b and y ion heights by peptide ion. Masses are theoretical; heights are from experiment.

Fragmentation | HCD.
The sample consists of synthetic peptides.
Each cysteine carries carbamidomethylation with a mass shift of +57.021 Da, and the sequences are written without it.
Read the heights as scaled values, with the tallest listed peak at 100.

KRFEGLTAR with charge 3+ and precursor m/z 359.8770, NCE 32
174.106/5[y3++] 175.119/64[y1+] 246.156/31[y2+] 285.203/2[b2+] 347.204/100[y3+]
460.288/13[y4+] 475.264/17[y8++] 517.309/24[y5+] 561.314/4[b4+] 618.336/14[b5+]
646.352/3[y6+] 731.420/2[b6+] 793.420/4[y7+]

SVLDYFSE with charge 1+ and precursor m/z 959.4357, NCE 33
187.108/100[b2+] 235.092/23[y2+] 300.192/23[b3+] 382.161/13[y3+] 415.219/86[b4+]
545.224/8[y4+] 578.282/19[b5+] 725.350/10[b6+]

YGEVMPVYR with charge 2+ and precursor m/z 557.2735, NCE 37
175.119/33[y1+] 221.092/63[b2+] 267.655/8[y4++] 338.182/8[y2+] 350.135/46[b3+]
437.251/4[y3+] 449.203/3[b4+] 534.303/100[y4+] 665.344/72[y5+] 764.412/51[y6+]
893.455/29[y7+] 950.476/53[y8+]

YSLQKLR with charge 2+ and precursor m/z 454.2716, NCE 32
175.119/25[y1+] 251.103/28[b2+] 272.682/5[y4++] 288.203/19[y2+] 329.224/32[y5++]
372.740/66[y6++] 416.298/51[y3+] 492.245/1[b4+] 544.357/92[y4+] 657.441/90[y5+]
733.424/2[b6+] 744.473/100[y6+]